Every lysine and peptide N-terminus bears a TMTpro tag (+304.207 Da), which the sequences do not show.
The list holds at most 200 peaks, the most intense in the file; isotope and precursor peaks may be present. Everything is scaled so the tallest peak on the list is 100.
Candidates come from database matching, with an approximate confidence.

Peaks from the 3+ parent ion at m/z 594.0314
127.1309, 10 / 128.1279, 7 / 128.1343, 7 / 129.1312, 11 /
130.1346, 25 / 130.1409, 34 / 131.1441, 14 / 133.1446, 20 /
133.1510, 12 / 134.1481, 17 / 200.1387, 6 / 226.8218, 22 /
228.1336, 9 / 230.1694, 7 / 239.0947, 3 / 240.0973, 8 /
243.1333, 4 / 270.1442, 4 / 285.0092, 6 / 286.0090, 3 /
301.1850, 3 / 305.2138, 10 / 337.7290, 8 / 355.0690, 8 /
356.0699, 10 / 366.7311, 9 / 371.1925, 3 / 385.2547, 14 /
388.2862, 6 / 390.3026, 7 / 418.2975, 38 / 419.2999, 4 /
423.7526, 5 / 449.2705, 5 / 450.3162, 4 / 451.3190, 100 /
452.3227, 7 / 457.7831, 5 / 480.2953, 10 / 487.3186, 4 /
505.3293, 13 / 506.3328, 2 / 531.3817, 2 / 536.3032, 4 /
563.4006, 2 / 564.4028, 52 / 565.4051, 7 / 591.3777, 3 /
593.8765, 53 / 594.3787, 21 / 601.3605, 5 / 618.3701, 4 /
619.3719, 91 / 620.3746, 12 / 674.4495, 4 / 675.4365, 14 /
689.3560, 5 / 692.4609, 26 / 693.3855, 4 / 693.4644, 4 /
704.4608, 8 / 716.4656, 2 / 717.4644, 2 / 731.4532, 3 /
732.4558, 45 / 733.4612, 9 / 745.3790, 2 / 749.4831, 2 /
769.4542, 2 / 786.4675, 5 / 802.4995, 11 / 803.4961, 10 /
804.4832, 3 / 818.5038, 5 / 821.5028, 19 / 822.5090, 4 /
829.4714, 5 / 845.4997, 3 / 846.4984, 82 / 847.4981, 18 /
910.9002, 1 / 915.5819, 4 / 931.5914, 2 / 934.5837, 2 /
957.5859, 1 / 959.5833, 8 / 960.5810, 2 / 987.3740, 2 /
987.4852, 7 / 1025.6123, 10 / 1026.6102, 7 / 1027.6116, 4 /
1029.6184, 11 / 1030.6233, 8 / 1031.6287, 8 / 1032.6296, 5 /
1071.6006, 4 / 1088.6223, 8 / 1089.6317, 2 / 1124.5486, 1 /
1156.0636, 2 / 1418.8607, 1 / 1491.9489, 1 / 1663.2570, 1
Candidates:
1) ISNLNIEQLK	99%
Molecular formula: C67[13C]14H140N16[15N]4O23
Calculated monoisotopic mass: 1779.0751 Da
Mass error: -1.5 ppm
Share of listed intensity explained: 71%
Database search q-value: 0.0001
Species: Bdellovibrio bacteriovorus
Precursor neutral mass: 1779.072 Da
Peak assignments:
| m/z | ion |
|---|---|
| 127.1309 | reporter |
| 128.1279 | reporter |
| 128.1343 | reporter |
| 129.1312 | reporter |
| 130.1346 | reporter |
| 130.1409 | reporter |
| 131.1441 | reporter |
| 133.1446 | reporter |
| 133.1510 | reporter |
| 134.1481 | reporter |
| 200.1387 | internal NL-CO |
| 228.1336 | internal NL |
| 243.1333 | internal IE |
| 305.2138 | whole tag |
| 371.1925 | internal IEQ |
| 390.3026 | a1 |
| 418.2975 | b1 |
| 419.2999 | b1 iso1 |
| 451.3190 | y1 |
| 452.3227 | y1 iso1 |
| 487.3186 | b2-H2O |
| 505.3293 | b2 |
| 506.3328 | b2 iso1 |
| 564.4028 | y2 |
| 565.4051 | y2 iso1 |
| 591.3777 | a3 |
| 601.3605 | b3-H2O |
| 619.3719 | b3 |
| 620.3746 | b3 iso1 |
| 674.4495 | y3-H2O |
| 675.4365 | y3-NH3 |
| 692.4609 | y3 |
| 693.4644 | y3 iso1 |
| 704.4608 | a4 |
| 732.4558 | b4 |
| 733.4612 | b4 iso1 |
| 803.4961 | y4-H2O |
| 804.4832 | y4-NH3 |
| 818.5038 | a5 |
| 821.5028 | y4 |
| 822.5090 | y4 iso1 |
| 829.4714 | b5-NH3 |
| 846.4984 | b5 |
| 847.4981 | b5 iso1 |
| 931.5914 | a6 |
| 934.5837 | y5 |
| 959.5833 | b6 |
| 960.5810 | b6 iso1 |
| 1071.6006 | b7-NH3 |
| 1088.6223 | b7 |
| 1089.6317 | b7 iso1 |
Probably mixed in: ILGVDLPR (2+, m/z 593.88): y3 385.2547, b2 531.3817, y7 769.4542, b5 802.4995, b6 915.5819

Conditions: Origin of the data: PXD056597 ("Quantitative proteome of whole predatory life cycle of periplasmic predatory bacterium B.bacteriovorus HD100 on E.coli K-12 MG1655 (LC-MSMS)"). Sampled organism(s): Bdellovibrio bacteriovorus HD100. Experimental condition: strain: HD100 and K-12 MG1655; material: cell pellet; genotype: wild type; medium: Ca/HEPES buffer. Digestion: trypsin. MS/MS acquired on Orbitrap Fusion Lumos.